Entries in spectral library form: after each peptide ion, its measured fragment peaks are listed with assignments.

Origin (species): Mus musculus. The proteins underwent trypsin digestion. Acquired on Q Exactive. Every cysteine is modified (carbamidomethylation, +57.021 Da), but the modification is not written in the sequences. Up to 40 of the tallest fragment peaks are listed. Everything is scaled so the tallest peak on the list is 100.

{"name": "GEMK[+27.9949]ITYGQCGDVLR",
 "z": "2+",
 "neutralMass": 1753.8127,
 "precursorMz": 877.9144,
 "masses": [141.066,149.074,159.077,175.119,187.071,215.139,242.186,255.134,258.146,270.181,288.137,288.203,318.095,318.112,318.128,335.138,387.270,401.222,456.191,456.244,474.201,485.272,502.299,557.241,559.282,559.324,575.250,587.283,681.231,719.350,720.297,847.411,904.430,1067.493,1150.535,1151.519,1168.542,1281.625,1437.703,1438.713],
 "heights": [2,9,2,7,8,2,6,2,2,3,26,3,2,14,2,11,21,2,8,3,19,2,2,2,4,4,3,3,2,14,3,6,68,40,3,3,100,38,3,6],
 "ann": ["","","a2","y1","b2","int IT","int K[+27.9949]I-CO","","","int K[+27.9949]I","int MK[+27.9949]","y2","","b3","","","y3","int MK[+27.9949]I","b4-H2O","","b4","y4-NH3","y4","","","y5","","b5","","y6","","y7","y8","y9","y10-H2O","y10-NH3","y10","y11","y12",""]}
Posterior probability: 90%

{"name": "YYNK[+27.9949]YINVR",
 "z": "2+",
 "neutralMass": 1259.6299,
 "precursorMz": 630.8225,
 "masses": [130.087,136.076,136.081,160.913,175.119,186.124,217.133,240.310,271.140,299.139,327.135,388.230,434.205,501.315,532.269,664.377,820.468,830.443,918.487,934.510,1075.564,1097.582],
 "heights": [6,100,5,4,5,5,8,5,19,47,7,12,7,22,7,36,35,10,8,89,8,11],
 "ann": ["","imm. Y","","","y1","","","","int NK[+27.9949]","b4^2","b2","y3","int YNK[+27.9949]","y4","","y5","y6","","","y7","","y8"]}
Posterior probability: 90%